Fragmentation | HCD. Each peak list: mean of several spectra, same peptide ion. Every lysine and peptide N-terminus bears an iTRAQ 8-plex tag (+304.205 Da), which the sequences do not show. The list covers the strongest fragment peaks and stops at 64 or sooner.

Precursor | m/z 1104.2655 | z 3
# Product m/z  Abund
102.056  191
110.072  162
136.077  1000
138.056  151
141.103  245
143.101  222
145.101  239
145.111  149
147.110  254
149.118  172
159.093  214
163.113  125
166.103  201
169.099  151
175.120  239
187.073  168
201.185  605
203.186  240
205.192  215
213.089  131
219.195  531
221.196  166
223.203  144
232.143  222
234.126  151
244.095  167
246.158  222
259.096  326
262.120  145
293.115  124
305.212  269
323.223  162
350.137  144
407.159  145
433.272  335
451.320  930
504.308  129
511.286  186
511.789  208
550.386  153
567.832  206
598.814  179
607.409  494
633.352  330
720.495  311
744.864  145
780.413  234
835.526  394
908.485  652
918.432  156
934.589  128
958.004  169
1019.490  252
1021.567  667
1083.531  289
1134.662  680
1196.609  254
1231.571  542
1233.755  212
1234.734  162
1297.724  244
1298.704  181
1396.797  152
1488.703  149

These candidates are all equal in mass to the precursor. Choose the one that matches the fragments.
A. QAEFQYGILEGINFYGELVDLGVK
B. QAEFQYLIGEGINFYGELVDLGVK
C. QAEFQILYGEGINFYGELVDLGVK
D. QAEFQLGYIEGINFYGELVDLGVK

Answer: C, QAEFQILYGEGINFYGELVDLGVK.

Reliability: near certain, 99%
Marked peaks:
451.320,y1
550.386,y2
607.409,y3
720.495,y4
835.526,y5
934.589,y6
1233.755,y9
1396.797,y10
433.272,b1
504.308,b2
633.352,b3
780.413,b4
908.485,b5
1021.567,b6
1134.662,b7
1297.724,b8
187.073,internal GE
234.126,internal NF-CO
244.095,internal GEG
262.120,internal NF
350.137,internal YGE
407.159,internal YGEG
102.056,E immonium
136.077,Y immonium
305.212,intact tag